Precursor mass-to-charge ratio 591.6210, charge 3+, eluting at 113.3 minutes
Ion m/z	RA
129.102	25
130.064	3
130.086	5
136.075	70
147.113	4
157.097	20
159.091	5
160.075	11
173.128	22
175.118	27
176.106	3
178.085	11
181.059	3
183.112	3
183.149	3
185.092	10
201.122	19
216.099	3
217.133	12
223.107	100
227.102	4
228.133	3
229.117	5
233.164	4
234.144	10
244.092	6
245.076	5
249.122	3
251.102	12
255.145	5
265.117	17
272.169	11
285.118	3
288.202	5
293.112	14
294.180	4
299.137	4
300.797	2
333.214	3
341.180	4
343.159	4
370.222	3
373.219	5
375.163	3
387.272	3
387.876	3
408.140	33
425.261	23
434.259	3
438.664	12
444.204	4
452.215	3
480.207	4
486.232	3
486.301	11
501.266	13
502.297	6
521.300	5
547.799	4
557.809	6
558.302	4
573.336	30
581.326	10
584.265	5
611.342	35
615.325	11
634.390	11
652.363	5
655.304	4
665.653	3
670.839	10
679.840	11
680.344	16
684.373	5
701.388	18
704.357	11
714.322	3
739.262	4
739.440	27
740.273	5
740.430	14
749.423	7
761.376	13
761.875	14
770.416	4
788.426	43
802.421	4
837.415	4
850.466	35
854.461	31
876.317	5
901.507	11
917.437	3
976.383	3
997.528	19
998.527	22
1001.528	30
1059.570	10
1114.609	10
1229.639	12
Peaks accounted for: 175.118 y_1+; 288.202 y_2+; 425.261 y_3+; 611.342 y_4+; 739.440 y_5+; 370.222 y_5++; 854.461 y_6+; 1001.528 y_7+; 501.266 y_7++; 1114.609 y_8+; 557.809 y_8++; 1229.639 y_9+; 615.325 y_9++; 679.840 y_10++; 761.376 y_11++; 251.102 b_2+; 670.839 y_10-H2O++; 223.107 a_2+; 408.140 internal YED; 136.075 imm. Y; 159.091 imm. W; 680.344 y_10++ iso1; 761.875 y_11++ iso1
Putative IDs: {"SYYEDLFDKWHIR at M+1": 0.90}
Modifications: none | Chemical formula: C84H114N20O23 | Monoisotopic mass: 1770.8366 Da | Bond coverage: 11 of 12 | Precursor neutral mass: 1771.841 Da (M+1 peak) | Order not shown by the fragments: S1-Y2
Another precursor seems to contribute: SLDQASLSAISQSLTPR, 3+, precursor 591.98. Ions: 201.122 b_2+; 272.169 y_2+; 373.219 y_3+; 444.204 b_4+; 486.301 y_4+; 573.336 y_5+; 701.388 y_6+; 788.426 y_7+; 901.507 y_8+; 1059.570 y_10+

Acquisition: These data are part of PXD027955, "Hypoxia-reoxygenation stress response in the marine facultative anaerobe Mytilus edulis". The sample was sourced from Mytilus edulis. The sample: material: digestive gland mitochondria; extract: phosphoprotein enrichment; treatment: hypoxia-reoxygenation (10 min anoxia, 15 min reoxygenation). Digested with trypsin. The instrument used was Q Exactive.